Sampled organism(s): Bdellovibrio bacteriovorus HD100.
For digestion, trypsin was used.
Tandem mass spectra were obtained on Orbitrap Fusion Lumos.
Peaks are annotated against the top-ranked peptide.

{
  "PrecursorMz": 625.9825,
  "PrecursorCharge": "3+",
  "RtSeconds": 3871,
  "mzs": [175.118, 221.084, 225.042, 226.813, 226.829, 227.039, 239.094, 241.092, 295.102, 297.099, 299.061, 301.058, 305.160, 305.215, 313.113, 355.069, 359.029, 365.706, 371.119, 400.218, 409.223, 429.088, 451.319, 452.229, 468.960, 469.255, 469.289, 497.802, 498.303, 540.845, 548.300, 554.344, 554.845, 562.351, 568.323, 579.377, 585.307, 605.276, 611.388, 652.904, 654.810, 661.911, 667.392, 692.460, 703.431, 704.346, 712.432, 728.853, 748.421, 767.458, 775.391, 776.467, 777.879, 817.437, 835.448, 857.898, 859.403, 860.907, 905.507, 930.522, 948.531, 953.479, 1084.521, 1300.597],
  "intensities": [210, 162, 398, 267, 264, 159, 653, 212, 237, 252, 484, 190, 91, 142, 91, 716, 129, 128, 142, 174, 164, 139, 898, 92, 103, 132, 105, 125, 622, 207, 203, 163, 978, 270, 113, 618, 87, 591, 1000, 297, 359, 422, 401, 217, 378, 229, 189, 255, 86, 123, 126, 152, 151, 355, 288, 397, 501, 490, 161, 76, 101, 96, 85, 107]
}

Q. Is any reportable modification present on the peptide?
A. Yes. Modification entry: a TMTpro tag on the N-terminus.

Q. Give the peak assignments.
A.
175.118  y1
469.255  y3
568.323  y4
667.392  y5
953.479  y8
1084.521  y9
1300.597  y11
728.853  y12++
605.276  b8++
654.810  b9++
704.346  b10++
777.879  b11++
305.160  y2-NH3
452.229  y3-NH3
775.391  b4-NH3
305.215  tag ion

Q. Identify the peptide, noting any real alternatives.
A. (+304.21)-DRSEMNGDVVFFR [99%]

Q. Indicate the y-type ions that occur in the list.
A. y1, y3, y4, y5, y8, y9, y11 and y12.